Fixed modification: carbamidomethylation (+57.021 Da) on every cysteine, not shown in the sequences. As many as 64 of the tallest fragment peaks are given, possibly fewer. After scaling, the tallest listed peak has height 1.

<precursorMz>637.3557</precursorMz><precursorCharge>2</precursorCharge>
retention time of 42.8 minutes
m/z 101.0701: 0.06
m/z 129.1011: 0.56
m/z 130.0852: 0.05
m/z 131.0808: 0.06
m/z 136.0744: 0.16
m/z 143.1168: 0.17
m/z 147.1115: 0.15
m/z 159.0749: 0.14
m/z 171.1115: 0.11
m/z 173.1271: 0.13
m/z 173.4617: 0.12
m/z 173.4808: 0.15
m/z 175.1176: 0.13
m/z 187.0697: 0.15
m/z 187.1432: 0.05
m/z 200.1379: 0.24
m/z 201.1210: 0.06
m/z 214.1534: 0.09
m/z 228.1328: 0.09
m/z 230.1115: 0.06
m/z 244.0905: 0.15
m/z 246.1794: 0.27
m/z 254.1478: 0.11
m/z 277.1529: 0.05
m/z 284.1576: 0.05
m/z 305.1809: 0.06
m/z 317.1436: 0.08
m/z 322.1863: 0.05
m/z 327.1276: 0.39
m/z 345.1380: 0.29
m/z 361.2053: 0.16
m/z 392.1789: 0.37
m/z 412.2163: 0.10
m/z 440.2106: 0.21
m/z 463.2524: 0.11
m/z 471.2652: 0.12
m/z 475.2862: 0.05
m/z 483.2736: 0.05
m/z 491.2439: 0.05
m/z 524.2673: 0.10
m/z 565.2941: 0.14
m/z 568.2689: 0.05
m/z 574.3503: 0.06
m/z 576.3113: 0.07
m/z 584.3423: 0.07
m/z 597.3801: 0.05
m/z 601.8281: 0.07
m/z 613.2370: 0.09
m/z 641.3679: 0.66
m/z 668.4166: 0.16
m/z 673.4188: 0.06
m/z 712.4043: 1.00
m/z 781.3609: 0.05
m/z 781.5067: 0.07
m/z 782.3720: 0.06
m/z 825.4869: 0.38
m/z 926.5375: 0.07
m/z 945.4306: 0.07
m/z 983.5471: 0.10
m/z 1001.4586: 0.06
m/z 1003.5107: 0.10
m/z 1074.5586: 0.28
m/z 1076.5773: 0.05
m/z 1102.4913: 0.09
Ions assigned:
  129.1011 y1-H2O+
  130.0852 y1-NH3+
  147.1115 y1+
  200.1379 b2+
  254.1478 b3-NH3+
  305.1809 y3+
  322.1863 y6-NH3++
  601.8281 y11++
  1003.5107 y9+
  1074.5586 y10+
Assignment: AKAEVDEILGTK (0.90)
Formula: C55H96N14O20; Calculated monoisotopic mass: 1272.6925 Da; Precursor mass error: +3.4 ppm; Intensity explained: 18%; Bond coverage: 5 of 11; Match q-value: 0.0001; Observed mass: 1272.697 Da; Order not fixed by the main ion series: E4-L9, G10-T11

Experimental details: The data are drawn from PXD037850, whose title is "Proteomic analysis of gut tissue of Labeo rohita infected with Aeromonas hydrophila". Sample source (organism): Labeo rohita. The proteins had been digested by trypsin. Instrument: Orbitrap Fusion (fragmentation by HCD).